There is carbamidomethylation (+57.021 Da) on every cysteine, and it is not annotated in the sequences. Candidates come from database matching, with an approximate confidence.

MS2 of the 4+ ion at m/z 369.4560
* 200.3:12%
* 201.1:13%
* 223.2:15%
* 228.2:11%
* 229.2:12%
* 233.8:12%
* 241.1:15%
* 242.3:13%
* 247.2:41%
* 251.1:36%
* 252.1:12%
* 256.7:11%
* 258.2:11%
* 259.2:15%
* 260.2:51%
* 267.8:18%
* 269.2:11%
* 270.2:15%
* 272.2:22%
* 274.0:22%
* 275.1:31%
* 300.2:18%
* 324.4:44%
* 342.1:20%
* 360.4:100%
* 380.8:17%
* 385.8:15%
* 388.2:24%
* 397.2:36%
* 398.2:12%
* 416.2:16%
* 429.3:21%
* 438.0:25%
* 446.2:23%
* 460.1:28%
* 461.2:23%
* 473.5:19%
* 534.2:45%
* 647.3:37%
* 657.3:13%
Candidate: AVEETANIIHHLK
Assignment confidence: 0.99
Chemical formula: C65H107N19O20
Monoisotopic mass: 1473.7940 Da
Precursor mass error: +0.6 ppm
Explained intensity: 37%
Bonds covered: 8 of 12
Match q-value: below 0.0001
Taxon: Bacillus subtilis
Measured neutral mass: 1473.795 Da
Residues whose order the peaks leave open: A1-E3, E4-T5, L12-K13
What each peak is: y2 (260.2), y4^2 (267.8), a3 (272.2), b3 (300.2), y5^2 (324.4), y6^2 (380.8), y3 (397.2), y3 isotope (398.2), y7^2 (438.0), y8^2 (473.5), y4 (534.2), y5 (647.3)

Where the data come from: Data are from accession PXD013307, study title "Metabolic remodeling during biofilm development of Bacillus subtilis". In terms of species, the sample is from Bacillus subtilis subsp. subtilis NCIB 3610 = ATCC 6051 = DSM 10. Conditions of this sample: strain: NCIB 3610; material: pellicle biofilm cells; time: 32 h. Proteins were proteolysed with trypsin. Method used for fragmentation: HCD. Low-resolution MS/MS; allow 0.5 m/z on fragment masses.